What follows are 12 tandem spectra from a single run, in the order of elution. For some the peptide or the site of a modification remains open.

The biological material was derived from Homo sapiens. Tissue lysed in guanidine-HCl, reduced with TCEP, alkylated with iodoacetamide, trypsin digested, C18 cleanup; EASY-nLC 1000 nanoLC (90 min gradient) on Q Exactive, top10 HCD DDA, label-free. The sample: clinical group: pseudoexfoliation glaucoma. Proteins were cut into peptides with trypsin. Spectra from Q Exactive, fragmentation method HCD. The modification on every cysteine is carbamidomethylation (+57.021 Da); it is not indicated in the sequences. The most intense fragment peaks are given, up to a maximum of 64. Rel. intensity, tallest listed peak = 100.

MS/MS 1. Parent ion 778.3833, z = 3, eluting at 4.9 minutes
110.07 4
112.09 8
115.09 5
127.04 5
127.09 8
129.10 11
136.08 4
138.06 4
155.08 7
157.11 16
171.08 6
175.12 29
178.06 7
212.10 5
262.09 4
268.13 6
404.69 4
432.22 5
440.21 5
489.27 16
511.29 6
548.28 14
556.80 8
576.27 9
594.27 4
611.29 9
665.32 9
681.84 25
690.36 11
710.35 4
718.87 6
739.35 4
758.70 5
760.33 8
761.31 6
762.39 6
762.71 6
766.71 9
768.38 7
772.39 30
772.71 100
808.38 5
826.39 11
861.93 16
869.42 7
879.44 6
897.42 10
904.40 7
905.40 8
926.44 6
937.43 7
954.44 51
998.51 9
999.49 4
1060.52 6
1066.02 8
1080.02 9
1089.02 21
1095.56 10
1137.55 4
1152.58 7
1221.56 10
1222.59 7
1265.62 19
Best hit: RGPNGEAGSAGPP[Oxidation]GPP[Oxidation]GLRGSP[Oxidation]GSR [fair, 75%]
Ions assigned: parent-NH3+++ 772.71; b11 954.44; parent-H2O+++ 772.39; y1 175.12; y14-NH3++ 681.84; y24++ 1089.02; y13-NH3 1265.62; y1-H2O 157.11; y19++ 861.93; y11-NH3++ 548.28; y14++ 690.36; b9 826.39; b10 897.42; y11-NH3 1095.56; b14 1221.56; y6 576.27; b6 611.29; y10-NH3 998.51; b24++ 1080.02; y11++ 556.80; internal GP-CO 127.09; imm R-NH3 112.09; y12-NH3 1152.58; internal GP 155.08; internal GPP[Oxidation] 268.13; y20++ 926.44; b19++ 879.44; y23++ 1060.52; internal P[Oxidation]G 171.08; y15++ 718.87; b10-H2O++ 440.21; y4 432.22; internal PN 212.10; b9-H2O 808.38; b22-NH3++ 999.49; b9-H2O++ 404.69; y15-NH3++ 710.35; b8 739.35; b6-NH3 594.27

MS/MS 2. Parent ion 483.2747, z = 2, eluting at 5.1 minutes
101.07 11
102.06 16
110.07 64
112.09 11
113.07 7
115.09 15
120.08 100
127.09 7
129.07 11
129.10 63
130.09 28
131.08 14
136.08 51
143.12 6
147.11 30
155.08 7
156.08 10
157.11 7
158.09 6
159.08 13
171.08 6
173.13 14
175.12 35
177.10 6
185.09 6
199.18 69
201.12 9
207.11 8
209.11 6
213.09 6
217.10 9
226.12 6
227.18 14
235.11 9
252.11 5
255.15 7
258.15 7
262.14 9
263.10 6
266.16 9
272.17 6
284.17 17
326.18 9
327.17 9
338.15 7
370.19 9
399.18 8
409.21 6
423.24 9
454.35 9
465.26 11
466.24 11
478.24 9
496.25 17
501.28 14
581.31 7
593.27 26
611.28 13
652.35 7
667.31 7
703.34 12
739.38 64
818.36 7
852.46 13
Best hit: LLSAYRN[Deamidated]K [firm, 99%]
Ions assigned: a2 199.18; y6 739.38; y1-H2O 129.10; imm Y 136.08; y1 147.11; y1-NH3 130.09; b2 227.18; y7 852.46; imm R-NH3 112.09; y6++ 370.19; internal SAYR 478.24; y2 262.14; y4 581.31; y5 652.35

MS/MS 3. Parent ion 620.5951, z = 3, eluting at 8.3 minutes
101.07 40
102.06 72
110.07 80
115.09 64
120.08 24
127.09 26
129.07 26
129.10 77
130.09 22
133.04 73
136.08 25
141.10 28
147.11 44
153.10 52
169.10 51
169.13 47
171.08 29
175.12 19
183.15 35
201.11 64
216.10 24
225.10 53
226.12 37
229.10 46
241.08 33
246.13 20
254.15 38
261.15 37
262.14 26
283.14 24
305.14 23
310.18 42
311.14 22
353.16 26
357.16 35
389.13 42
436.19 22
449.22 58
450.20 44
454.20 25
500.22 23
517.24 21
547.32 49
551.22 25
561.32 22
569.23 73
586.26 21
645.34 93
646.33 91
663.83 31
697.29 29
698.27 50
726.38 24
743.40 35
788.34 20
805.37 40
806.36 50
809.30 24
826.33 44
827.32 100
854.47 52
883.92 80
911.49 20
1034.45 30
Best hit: HSQTDQEPMCPVGMN[Deamidated]K [fair, 70%]; else HSQTDQ[Deamidated]EPMCPVGMNK [speculative, 25%]
Positional isomers that this scan does not fully resolve.
Ions assigned (top candidate): y6 646.33; imm H 110.07; y1-H2O 129.10; imm C(cam) 133.04; b5 569.23; imm E 102.06; b2 225.10; y7 806.36; y4 450.20; y1 147.11; b7 826.33; internal PMC 389.13; imm Q 101.07; internal PVG 254.15; internal CPV 357.16; y9 1034.45; b6 697.29; y2 262.14; b3 353.16; b5-H2O 551.22; b4 454.20; b7-NH3 809.30; internal PVGMN[Deamidated] 500.22; y1-NH3 130.09; b4-H2O 436.19

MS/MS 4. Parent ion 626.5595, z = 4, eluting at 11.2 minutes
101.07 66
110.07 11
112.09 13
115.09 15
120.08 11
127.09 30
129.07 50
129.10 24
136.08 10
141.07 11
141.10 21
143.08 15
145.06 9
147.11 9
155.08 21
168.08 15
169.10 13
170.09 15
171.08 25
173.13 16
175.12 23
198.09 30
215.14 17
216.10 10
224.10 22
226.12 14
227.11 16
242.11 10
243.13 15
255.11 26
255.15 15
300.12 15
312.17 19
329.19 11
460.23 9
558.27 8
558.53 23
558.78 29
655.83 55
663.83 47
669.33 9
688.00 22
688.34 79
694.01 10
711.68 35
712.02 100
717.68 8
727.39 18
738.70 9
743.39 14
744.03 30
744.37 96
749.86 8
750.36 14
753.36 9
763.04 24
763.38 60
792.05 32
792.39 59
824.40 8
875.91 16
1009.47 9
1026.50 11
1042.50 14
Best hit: GASGPAGVRGPNGDAGRP[Oxidation]GEPGLMGPR [fair, 65%]; else GASGPAGVRGPNGDAGRPGEP[Oxidation]GLMGPR [speculative, 10%]
Positional isomers that this scan does not fully resolve.
Ions assigned (top candidate): y22+++ 712.02; y23+++ 744.37; y21+++ 688.34; a2 101.07; y24+++ 763.38; y25+++ 792.39; y13++ 655.83; b2 129.07; b3-H2O 198.09; internal GP-CO 127.09; b4-H2O 255.11; internal P[Oxidation]G 171.08; y1 175.12; internal SGP-H2O 224.10; internal PA-CO 141.10; internal GP 155.08; y3-NH3 312.17; y7 727.39; y18++ 875.91; internal P[Oxidation]GE 300.12; y2-NH3 255.15; internal P[Oxidation]G-CO 143.08; internal GPA 226.12; internal PA 169.10; imm R-NH3 112.09; y3 329.19; y10 1026.50; internal SGP 242.11; b3 216.10; internal SG 145.06; y10-NH3 1009.47; y20+++ 669.33; y4 460.23; b19++ 824.40

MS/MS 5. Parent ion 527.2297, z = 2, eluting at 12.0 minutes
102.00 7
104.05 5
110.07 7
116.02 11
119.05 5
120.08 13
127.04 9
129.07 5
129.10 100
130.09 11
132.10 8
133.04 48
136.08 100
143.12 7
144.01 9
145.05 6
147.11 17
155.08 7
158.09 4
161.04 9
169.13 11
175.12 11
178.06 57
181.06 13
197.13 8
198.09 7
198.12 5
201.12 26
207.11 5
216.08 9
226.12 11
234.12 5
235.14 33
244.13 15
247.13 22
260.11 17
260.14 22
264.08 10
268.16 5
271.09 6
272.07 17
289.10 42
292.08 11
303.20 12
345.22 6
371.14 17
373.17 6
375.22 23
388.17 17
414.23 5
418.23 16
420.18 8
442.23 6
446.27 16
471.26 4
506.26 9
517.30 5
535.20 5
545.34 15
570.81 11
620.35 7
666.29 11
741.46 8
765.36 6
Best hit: CQVCMKN[Deamidated]L [firm, 99%]
Ions assigned: a1 133.04; b2 289.10; y3 375.22; y2 247.13; b3-NH3 371.14; b2-NH3 272.07; b3 388.17; y5 666.29; y4 506.26; y1 132.10; internal CMK 420.18; b2-H2O 271.09; y6 765.36; imm M 104.05; internal CMKN[Deamidated] 535.20

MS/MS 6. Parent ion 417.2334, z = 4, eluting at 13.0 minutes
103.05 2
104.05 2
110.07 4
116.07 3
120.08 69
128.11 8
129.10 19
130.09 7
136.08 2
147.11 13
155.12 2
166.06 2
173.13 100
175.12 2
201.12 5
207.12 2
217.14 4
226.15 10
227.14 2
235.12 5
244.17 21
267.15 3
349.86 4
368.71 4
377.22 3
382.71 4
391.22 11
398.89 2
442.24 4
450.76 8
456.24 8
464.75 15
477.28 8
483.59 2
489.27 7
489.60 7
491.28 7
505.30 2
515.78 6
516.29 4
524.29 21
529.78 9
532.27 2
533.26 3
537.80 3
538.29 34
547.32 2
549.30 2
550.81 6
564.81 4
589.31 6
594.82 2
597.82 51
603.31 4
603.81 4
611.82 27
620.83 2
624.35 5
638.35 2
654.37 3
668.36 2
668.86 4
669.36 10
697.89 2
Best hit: SLPHRRPHFFFPK [good, 95%]
Ions assigned: a2 173.13; imm F 120.08; internal RPHF 538.29; y2 244.17; y1-H2O 129.10; y1 147.11; internal PHR 391.22; y2-H2O 226.15; y1-NH3 130.09; y11+++ iso1 489.60; y11+++ 489.27; b8++ 491.28; b2 201.12; internal PH 235.12; imm H 110.07; b9++ 564.81; y2-NH3 227.14; internal PH-CO 207.12; b10++ 638.35; internal PHRR 547.32

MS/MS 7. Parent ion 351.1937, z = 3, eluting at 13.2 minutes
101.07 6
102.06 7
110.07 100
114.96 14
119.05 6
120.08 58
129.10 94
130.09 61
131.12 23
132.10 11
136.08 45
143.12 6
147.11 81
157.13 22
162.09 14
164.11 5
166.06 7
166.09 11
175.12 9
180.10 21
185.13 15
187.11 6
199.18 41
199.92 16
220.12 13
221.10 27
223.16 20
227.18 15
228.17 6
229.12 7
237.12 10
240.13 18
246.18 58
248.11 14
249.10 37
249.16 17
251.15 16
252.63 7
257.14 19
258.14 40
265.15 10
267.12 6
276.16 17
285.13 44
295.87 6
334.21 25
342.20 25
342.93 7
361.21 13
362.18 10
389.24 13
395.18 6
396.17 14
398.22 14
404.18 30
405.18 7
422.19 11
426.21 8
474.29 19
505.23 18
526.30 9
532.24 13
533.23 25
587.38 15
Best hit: LQHFHIEK [firm, 98%]
Ions assigned: imm H 110.07; y1-H2O 129.10; y1 147.11; y1-NH3 130.09; imm F 120.08; y2-H2O 258.14; y2 276.16; internal FHI 398.22; y3 389.24; internal HFH 422.19; b3-NH3 362.18; y4 526.30; imm E 102.06; imm Q 101.07

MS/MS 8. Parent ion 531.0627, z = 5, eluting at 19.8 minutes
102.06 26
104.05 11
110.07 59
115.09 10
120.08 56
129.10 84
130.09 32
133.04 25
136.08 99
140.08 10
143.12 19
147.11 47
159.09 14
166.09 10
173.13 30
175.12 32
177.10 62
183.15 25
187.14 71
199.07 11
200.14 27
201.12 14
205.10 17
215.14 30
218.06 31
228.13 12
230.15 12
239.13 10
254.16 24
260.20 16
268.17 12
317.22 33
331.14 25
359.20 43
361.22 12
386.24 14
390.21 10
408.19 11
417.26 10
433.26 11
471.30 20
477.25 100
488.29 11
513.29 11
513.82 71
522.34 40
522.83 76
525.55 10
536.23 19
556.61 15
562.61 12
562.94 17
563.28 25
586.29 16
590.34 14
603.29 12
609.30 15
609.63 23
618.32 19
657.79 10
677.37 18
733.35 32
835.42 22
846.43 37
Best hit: GFTKM[Oxidation]PHVQYIHTEASESLCGLK via the M+2 peak [tentative, 60%]; else GFTKMP[Oxidation]HVQYIHTEASESLCGLK via the M+2 peak [speculative, 35%]
Positional isomers that this scan does not fully resolve.
Ions assigned (top candidate): y4 477.25; imm Y 136.08; y1-H2O 129.10; a2 177.10; imm H 110.07; imm F 120.08; y1 147.11; y3 317.22; y1-NH3 130.09; imm E 102.06; internal LCG 331.14; imm C(cam) 133.04; b14+++ iso2 563.28; y6 677.37; b14+++ iso1 562.94; b2 205.10; y2 260.20; b15+++ 586.29; y5 590.34; b14+++ 562.61; b10++ 603.29; b7++ 408.19; imm M 104.05; y4++ 239.13

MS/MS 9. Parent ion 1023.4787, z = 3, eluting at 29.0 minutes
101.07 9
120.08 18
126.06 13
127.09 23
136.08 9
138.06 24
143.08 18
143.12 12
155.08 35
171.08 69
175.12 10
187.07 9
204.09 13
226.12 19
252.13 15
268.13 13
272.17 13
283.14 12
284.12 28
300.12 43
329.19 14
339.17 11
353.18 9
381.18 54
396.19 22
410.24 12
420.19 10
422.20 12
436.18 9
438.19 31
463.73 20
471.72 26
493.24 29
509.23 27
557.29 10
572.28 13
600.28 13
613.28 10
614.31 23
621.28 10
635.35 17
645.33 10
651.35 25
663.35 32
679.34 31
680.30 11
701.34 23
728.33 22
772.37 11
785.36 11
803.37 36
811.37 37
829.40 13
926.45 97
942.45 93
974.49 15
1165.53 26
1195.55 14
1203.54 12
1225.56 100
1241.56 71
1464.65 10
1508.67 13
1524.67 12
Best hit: GLP[Oxidation]GPPGAP[Oxidation]GPQGFQGPP[Oxidation]GEPGEP[Oxidation]GASGPMGPR [speculative, 20%]; else GLP[Oxidation]GPPGAP[Oxidation]GPQGFQGPPGEP[Oxidation]GEP[Oxidation]GASGPMGPR [speculative, 5%]
Positional isomers that this scan does not fully resolve.
Ions assigned (top candidate): y13 1225.56; y10 942.45; internal P[Oxidation]GE 300.12; y17++ 811.37; b8 663.35; internal P[Oxidation]GPPGA 493.24; internal GEP 284.12; y10++ 471.72; y6 614.31; y7 701.34; internal P[Oxidation]GPQ 396.19; internal PGA 226.12; imm F 120.08; a8 635.35; internal GPP 252.13; y3 329.19; internal P[Oxidation]GPQGF 600.28; y9 829.40; y2 272.17; internal P[Oxidation]GP 268.13; y25++ 1203.54; internal GPQ 283.14; internal P[Oxidation]GPPG 422.20; a2 143.12; y16 1524.67; internal PGAP[Oxidation] 339.17; y8 772.37; y13++ 613.28; y1 175.12; b8-H2O 645.33; y5 557.29; imm Q 101.07

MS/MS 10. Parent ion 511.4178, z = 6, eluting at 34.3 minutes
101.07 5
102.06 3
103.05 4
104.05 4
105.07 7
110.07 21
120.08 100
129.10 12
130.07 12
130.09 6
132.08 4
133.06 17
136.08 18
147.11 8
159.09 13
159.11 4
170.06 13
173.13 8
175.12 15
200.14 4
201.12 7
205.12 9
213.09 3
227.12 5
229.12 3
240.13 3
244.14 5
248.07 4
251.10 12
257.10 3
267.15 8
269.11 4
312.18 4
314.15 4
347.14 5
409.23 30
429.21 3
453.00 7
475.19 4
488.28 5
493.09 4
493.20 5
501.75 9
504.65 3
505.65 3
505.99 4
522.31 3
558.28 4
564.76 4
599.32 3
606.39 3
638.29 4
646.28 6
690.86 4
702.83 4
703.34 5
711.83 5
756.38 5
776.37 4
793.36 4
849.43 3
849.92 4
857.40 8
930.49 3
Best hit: SRWQQGNIFSCSVMHEALHNRFTQK via the M+2 peak [good, 90%]
Ions assigned: imm F 120.08; imm H 110.07; imm W 159.09; y1-H2O 129.10; y1 147.11; b7 857.40; y1-NH3 130.09; b2 244.14; y12++ 756.38; imm Q 101.07; b2-NH3 227.12; b4 558.28; y11++ 690.86; imm M 104.05; imm E 102.06; y14++ 849.43; b7++ 429.21; y7 930.49

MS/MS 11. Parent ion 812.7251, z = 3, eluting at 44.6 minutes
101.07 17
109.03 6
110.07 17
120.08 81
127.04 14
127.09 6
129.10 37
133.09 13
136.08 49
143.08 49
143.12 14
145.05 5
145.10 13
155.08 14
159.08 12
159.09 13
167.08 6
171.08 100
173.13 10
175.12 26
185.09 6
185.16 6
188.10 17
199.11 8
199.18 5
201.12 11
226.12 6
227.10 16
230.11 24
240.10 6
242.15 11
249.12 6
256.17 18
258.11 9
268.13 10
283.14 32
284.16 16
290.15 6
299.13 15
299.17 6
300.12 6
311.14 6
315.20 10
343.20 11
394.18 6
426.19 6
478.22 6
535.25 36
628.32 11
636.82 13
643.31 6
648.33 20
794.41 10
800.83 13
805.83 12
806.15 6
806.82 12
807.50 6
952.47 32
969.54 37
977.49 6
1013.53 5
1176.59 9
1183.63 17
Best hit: FYTFLKN[Deamidated]SCPPTSELLGTSDR via the M+2 peak [fair, 80%]
Ions assigned: imm F 120.08; imm Y 136.08; y5 535.25; a2 283.14; y1 175.12; y6 648.33; y12++ 636.82; y12-NH3++ 628.32; y5++ 268.13; b2 311.14; b3-H2O 394.18; y9 977.49; y4 478.22; y2 290.15

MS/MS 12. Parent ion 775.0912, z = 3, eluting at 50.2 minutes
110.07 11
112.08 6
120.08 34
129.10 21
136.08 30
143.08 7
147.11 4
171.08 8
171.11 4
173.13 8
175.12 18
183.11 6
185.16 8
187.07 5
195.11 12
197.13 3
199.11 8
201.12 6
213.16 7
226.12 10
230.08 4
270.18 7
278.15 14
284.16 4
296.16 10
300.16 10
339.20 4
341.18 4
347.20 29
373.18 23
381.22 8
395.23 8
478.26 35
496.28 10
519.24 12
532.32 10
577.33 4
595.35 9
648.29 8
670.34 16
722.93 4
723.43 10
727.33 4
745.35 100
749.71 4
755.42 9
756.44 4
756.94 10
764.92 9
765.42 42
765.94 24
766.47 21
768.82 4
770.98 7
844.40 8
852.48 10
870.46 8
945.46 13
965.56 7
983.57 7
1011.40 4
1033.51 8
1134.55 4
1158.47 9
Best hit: VLGELTISGLPPTVTVPEGDTAR via the M+1 peak [good, 90%]
Ions assigned: y7 745.35; y3 347.20; y7++ 373.18; y1 175.12; y13++ 670.34; internal PPT-H2O 278.15; y9 945.46; b9-H2O 852.48; internal PPTVT 496.28; internal LGE 300.16; internal PPT 296.16; b6-H2O 595.35; a2 185.16; internal PPTV 395.23; b4-H2O 381.22; y6 648.29; b3 270.18; b10 983.57; b10-H2O 965.56; b2 213.16; y7-H2O 727.33